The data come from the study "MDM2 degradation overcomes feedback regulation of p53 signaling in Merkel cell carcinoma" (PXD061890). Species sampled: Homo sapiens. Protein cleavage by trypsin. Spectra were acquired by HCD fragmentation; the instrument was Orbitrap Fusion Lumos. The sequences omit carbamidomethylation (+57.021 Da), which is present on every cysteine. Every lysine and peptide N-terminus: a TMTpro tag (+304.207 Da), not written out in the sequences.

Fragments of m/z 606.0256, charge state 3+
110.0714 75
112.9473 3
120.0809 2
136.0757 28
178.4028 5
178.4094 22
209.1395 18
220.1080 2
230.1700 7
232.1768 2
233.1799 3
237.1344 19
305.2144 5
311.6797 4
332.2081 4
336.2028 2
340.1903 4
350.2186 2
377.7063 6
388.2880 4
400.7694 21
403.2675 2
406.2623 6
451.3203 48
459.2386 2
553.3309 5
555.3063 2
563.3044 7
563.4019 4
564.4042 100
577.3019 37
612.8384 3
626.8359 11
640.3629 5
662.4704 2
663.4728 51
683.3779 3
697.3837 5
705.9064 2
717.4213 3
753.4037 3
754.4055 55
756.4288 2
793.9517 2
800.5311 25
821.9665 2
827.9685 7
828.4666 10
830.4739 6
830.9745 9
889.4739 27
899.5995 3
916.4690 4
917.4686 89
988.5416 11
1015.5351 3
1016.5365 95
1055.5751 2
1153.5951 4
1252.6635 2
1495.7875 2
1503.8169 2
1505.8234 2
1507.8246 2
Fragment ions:
451.32 → y1 +K
564.40 → y2 +L
663.47 → y3 +V
800.53 → y4 +H
400.77 → y4(2+)
899.60 → y5 +V
705.91 → y10(2+)
406.26 → b1 +T
553.33 → b2 +F
640.36 → b3 +S
697.38 → b4 +G
754.41 → b5 +G
917.47 → b6 +Y
1016.54 → b7 +V
1153.60 → b8 +H
577.30 → b8(2+)
1252.66 → b9 +V
626.84 → b9(2+)
683.38 → b10(2+) +L
889.47 → a6
988.54 → a7
209.14 → int(VH-CO)
237.13 → int(VH)
336.20 → int(VHV)
350.22 → int(HVL)
110.07 → immonium H
120.08 → immonium F
136.08 → immonium Y
305.21 → intact tag
Peptide candidates:
* TFSGGYVHVLK (0.99)
Formula: C73[13C]14H136N16[15N]4O21; Calculated monoisotopic mass: 1815.0540 Da; Precursor error: +0.5 ppm; Intensity explained: 84%; Precursor neutral mass: 1815.055 Da; Order not shown by the fragments: none